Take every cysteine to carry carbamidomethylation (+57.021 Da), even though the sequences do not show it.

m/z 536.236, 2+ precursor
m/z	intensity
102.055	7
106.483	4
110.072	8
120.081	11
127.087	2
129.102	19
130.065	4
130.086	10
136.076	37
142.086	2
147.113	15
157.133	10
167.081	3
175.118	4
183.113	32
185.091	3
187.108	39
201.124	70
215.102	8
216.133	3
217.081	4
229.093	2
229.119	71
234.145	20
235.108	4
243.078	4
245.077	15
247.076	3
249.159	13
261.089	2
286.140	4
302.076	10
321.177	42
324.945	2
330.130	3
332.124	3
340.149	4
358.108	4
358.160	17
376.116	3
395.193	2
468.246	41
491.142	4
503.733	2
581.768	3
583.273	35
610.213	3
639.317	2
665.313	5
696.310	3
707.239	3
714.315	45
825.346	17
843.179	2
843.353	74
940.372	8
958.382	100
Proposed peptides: {"LDEMDFSSK": 0.99}
Calculated monoisotopic mass: 1070.4590 Da; Bonds covered: 8 of 8; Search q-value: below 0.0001
Peak identities: 147.113 [y1] | 234.145 [y2] | 321.177 [y3] | 468.246 [y4] | 583.273 [y5] | 714.315 [y6] | 843.353 [y7] | 958.382 [y8] | 229.119 [b2] | 358.160 [b3] | 129.102 [y1-H2O] | 130.086 [y1-NH3] | 216.133 [y2-H2O] | 696.310 [y6-H2O] | 825.346 [y7-H2O] | 940.372 [y8-H2O] | 340.149 [b3-H2O] | 201.124 [a2] | 217.081 [internal DE-CO] | 235.108 [internal FS] | 245.077 [internal DE] | 247.076 [internal MD] | 261.089 [internal EM] | 358.108 [internal DEM-H2O] | 376.116 [internal DEM] | 491.142 [internal DEMD] | 102.055 [imm E] | 120.081 [imm F]

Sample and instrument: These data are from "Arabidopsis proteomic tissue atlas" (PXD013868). The sample derives from Arabidopsis thaliana. Atlas of the proteome and phosphoproteome of 30 tissues of Arabidopsis thaliana Col-0, with protein complex profiling by size-exclusion chromatography in leaf, flower and root, and a seed protein chase experiment with cycloheximide or MG132 over 8 to 24 h. Each sample was deeply fractionated offline, so runs are fractions of samples. Recorded for this sample: strain: Columbia-0; genotype: wild type. Enzymatic digestion was performed using trypsin. Note that the data were acquired on Q Exactive HF with HCD fragmentation.